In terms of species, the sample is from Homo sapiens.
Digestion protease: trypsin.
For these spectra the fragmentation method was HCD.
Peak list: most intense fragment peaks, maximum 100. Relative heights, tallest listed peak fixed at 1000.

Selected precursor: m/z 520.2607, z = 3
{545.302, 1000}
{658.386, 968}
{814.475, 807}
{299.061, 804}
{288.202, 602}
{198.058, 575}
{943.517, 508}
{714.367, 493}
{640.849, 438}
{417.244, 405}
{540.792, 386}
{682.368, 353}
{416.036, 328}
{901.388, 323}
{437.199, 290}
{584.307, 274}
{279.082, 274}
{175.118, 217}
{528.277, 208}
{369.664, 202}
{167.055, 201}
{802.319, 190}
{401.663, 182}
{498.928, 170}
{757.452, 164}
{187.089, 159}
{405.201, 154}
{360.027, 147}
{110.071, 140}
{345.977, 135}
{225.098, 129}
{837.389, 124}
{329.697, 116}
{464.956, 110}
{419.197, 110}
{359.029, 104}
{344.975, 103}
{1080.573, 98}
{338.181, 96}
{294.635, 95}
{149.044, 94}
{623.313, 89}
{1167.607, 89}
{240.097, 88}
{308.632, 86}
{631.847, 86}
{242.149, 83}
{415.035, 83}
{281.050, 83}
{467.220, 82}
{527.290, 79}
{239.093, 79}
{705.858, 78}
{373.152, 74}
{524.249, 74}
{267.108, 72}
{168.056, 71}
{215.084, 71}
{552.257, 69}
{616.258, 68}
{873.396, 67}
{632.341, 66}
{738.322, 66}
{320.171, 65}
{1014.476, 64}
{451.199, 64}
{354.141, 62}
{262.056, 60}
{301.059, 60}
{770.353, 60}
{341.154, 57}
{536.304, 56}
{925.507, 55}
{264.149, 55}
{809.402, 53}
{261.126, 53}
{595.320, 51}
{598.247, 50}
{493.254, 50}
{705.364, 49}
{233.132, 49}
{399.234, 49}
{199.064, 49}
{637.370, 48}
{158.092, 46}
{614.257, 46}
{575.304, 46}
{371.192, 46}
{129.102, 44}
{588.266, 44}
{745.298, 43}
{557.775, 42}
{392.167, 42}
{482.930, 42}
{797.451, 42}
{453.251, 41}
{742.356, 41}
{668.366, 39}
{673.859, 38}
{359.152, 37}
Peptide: MM(ox)LSHEGVLQEIR, probability 90% or M(ox)MLSHEGVLQEIR, probability 10%
Positional isomers that this scan does not fully resolve.
Molecular formula: C65H111N19O21S2
Matched intensity: 68%
Bond coverage: 12 of 12
Fragment assignments, taking the likeliest candidate:
- 175.118: y(1)
- 288.202: y(2)
- 417.244: y(3)
- 545.302: y(4)
- 658.386: y(5)
- 329.697: y(5)++
- 757.452: y(6)
- 814.475: y(7)
- 943.517: y(8)
- 1080.573: y(9)
- 540.792: y(9)++
- 1167.607: y(10)
- 584.307: y(10)++
- 640.849: y(11)++
- 714.367: y(12)++
- 279.082: b(2)
- 392.167: b(3)
- 616.258: b(5)
- 308.632: b(5)++
- 745.298: b(6)
- 373.152: b(6)++
- 802.319: b(7)
- 401.663: b(7)++
- 901.388: b(8)
- 451.199: b(8)++
- 1014.476: b(9)
- 158.092: y(1)-NH3
- 399.234: y(3)-H2O
- 527.290: y(4)-H2O
- 528.277: y(4)-NH3
- 264.149: y(4)-H2O++
- 797.451: y(7)-NH3
- 925.507: y(8)-H2O
- 575.304: y(10)-H2O++
- 631.847: y(11)-H2O++
- 632.341: y(11)-NH3++
- 682.368: y(12)-CH4SO++
- 705.364: y(12)-H2O++
- 705.858: y(12)-NH3++
- 215.084: b(2)-CH4SO
- 552.257: b(5)-CH4SO
- 598.247: b(5)-H2O
- 738.322: b(7)-CH4SO
- 837.389: b(8)-CH4SO
- 588.266: a(5)
- 873.396: a(8)
- 498.928: precursor-CH4SO+++
- 225.098: internal SH
- 233.132: internal M(ox)L-CO
- 242.149: internal LQ
- 261.126: internal M(ox)L
- 267.108: internal HE
- 320.171: internal LSH-H2O
- 338.181: internal LSH
- 354.141: internal SHE
- 371.192: internal LQE
- 467.220: internal LSHE
- 110.071: immonium H